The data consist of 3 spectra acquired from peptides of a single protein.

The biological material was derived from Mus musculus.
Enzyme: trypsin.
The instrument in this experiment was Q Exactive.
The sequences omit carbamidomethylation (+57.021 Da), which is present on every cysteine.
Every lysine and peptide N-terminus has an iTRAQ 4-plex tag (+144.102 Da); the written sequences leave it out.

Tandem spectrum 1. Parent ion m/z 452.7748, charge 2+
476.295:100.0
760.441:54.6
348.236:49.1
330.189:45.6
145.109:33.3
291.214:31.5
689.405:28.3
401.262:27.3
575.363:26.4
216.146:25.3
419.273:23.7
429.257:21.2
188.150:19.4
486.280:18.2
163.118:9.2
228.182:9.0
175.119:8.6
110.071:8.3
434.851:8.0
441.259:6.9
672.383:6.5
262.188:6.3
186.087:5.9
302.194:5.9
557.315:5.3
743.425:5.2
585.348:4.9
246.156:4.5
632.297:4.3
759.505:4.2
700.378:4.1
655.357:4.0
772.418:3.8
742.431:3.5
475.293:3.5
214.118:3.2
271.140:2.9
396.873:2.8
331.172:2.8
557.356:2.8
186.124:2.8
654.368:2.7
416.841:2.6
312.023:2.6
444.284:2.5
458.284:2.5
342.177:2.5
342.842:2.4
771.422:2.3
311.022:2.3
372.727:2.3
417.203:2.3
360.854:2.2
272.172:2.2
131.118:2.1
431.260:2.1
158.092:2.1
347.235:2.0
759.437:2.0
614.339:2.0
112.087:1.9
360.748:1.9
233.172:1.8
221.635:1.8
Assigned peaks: intact tag = 145.109 | internal GAG = 186.087 | internal NV-CO = 186.124 | a1 = 188.150 | internal NV = 214.118 | b1 = 216.146 | internal NVG = 271.140 | y1 = 291.214 | a2 = 302.194 | b2 = 330.189 | internal NVGA = 342.177 | y2 = 348.236 | a3 = 401.262 | y3 = 419.273 | b3 = 429.257 | y4-H2O = 458.284 | y4 = 476.295 | b4 = 486.280 | b5 = 557.315 | y5 = 575.363 | b6 = 614.339 | y6-NH3 = 672.383 | y6 = 689.405
Plausible peptides:
* ANVGAGK (prob. 99%)

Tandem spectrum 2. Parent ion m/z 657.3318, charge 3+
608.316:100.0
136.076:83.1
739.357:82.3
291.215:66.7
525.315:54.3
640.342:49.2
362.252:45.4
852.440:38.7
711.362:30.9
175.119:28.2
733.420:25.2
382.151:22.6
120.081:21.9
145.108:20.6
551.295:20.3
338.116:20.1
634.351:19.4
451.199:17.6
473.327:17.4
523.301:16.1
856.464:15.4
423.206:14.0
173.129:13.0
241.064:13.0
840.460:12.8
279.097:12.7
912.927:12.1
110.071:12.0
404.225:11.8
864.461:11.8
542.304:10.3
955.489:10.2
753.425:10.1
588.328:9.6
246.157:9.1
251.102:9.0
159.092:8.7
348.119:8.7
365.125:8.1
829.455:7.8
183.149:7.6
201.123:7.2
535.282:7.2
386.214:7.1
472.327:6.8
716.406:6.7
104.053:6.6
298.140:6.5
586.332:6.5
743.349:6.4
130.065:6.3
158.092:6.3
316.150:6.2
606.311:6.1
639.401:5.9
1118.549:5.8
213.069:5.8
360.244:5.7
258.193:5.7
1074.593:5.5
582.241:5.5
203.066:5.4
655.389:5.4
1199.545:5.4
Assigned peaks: Imm-M = 104.053 | Imm-F = 120.081 | Imm-Y = 136.076 | intact tag = 145.108 | internal SL-CO = 173.129 | internal SL = 201.123 | internal DS = 203.066 | b1 = 246.157 | internal YD-CO = 251.102 | internal YD = 279.097 | y1 = 291.215 | internal DSL-H2O = 298.140 | internal DSL = 316.150 | y2 = 362.252 | b3-H2O = 386.214 | b3 = 404.225 | a4 = 523.301 | y3 = 525.315 | b4 = 551.295 | b5 = 608.316 | y4 = 640.342 | a6 = 711.362 | b6 = 739.357 | y5 = 753.425 | y6 = 840.460 | b7 = 852.440 | y7 = 955.489 | y8 = 1118.549 | b10-H2O = 1199.545
Plausible peptides:
* TTGFGMIYDSLDYAK (prob. 99%)

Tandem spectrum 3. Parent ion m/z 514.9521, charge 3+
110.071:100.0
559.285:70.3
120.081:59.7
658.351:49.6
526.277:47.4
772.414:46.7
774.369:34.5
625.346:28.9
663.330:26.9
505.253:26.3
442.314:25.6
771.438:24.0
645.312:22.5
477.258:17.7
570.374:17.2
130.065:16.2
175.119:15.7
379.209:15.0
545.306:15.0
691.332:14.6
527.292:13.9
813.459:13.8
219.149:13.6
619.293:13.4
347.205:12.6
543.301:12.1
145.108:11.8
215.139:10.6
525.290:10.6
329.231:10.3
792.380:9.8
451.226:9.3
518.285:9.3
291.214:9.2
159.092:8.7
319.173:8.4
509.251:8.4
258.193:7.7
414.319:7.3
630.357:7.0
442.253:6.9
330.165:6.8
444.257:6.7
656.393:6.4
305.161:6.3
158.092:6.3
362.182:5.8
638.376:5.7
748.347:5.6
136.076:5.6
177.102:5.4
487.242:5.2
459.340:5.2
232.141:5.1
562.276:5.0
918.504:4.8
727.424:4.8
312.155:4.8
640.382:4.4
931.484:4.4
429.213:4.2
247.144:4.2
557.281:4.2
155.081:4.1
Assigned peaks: Imm-F = 120.081 | intact tag = 145.108 | y1-NH3 = 158.092 | y1 = 175.119 | internal FV-CO = 219.149 | internal FV = 247.144 | y2-NH3 = 305.161 | internal PDV = 312.155 | b2 = 347.205 | y3-NH3 = 362.182 | y3 = 379.209 | b3 = 444.257 | y4-NH3 = 509.251 | y4 = 526.277 | b4 = 559.285 | y5 = 625.346 | a5 = 630.357 | b5 = 658.351 | b6 = 771.438 | y6 = 772.414 | b7 = 918.504
Plausible peptides:
* TTPDVIFVFGFR (prob. 99%)

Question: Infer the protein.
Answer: Small ribosomal subunit protein eS24 (Rps24, P62849).

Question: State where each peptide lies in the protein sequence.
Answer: TTPDVIFVFGFR (50-61), TTGFGMIYDSLDYAK (69-83), ANVGAGK (123-129).

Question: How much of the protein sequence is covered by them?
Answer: The peptides include 34 of the 133 residues of the protein (26%).